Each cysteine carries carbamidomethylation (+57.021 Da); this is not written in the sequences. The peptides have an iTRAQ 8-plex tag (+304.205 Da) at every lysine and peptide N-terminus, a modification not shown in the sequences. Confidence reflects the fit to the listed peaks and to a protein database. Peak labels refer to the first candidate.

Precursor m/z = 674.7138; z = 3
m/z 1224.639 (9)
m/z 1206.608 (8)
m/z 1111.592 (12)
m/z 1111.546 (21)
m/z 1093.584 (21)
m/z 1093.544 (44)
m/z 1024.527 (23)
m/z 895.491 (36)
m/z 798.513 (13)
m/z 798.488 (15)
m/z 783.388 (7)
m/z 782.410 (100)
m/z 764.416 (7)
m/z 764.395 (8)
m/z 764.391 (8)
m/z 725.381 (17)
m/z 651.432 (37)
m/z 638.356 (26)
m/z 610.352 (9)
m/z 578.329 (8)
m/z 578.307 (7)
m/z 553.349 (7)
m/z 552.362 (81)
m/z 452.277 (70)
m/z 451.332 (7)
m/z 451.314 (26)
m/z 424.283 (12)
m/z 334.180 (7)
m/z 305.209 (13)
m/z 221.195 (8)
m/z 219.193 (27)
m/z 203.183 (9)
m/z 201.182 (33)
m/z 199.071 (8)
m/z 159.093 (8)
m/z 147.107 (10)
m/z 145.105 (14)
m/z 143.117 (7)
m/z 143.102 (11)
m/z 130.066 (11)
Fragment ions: {"451.314": "y1 +K", "552.362": "y2 +T", "651.432": "y3 +V", "798.513": "y4 +F", "452.277": "b1 +F", "638.356": "b2 +W", "725.381": "b3 +S", "782.410": "b4 +G", "895.491": "b5 +I", "1024.527": "b6 +E", "1111.546": "b7 +S", "1224.639": "b8 +L", "764.395": "b4-H2O", "1093.544": "b7-H2O", "424.283": "a1", "610.352": "a2", "159.093": "imm(W)", "305.209": "tag ion"}
ID: FWSGIESLFVTK, probability 99%
Modified residues: only the fixed ones | Molecular formula: C83[13C]14H148N20[15N]2O24 | Matched intensity: 68% | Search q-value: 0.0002

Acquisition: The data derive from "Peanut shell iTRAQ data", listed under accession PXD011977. Sample: Arachis hypogaea. Sample details: run type: fraction series; material: shell; extract: high-pH reversed-phase peptide fraction; itraq channels: mixed treatment conditions. The proteins had been digested by trypsin. Data acquired on TripleTOF 5600.